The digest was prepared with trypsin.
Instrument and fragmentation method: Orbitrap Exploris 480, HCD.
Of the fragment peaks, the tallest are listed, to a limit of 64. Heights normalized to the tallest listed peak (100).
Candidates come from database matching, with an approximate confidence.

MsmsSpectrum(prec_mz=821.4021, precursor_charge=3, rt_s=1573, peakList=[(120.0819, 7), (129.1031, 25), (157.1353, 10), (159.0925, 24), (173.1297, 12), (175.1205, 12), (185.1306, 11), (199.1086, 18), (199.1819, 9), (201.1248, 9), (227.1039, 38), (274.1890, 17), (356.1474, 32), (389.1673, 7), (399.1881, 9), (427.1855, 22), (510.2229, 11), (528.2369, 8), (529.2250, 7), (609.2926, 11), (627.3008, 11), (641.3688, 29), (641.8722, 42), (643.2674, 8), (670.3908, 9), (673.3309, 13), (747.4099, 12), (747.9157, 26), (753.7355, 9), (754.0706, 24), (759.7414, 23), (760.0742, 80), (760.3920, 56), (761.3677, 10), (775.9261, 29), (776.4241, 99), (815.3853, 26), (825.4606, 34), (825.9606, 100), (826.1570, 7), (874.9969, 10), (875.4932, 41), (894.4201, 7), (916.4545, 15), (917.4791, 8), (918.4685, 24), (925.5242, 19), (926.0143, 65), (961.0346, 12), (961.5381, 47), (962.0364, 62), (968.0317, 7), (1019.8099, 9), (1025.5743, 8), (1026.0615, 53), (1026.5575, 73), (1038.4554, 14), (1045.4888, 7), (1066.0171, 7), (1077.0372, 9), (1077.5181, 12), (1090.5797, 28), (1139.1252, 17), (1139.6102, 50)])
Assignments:
imm. F 120.0819
y1 175.1205
y6 673.3309
y9 916.4545
b8 918.4685
y10 1045.4888
Interpretation: LRDSLFADPSVDTEGVSPTDNAR
Estimated confidence: 60%
Measured neutral mass: 2461.184 Da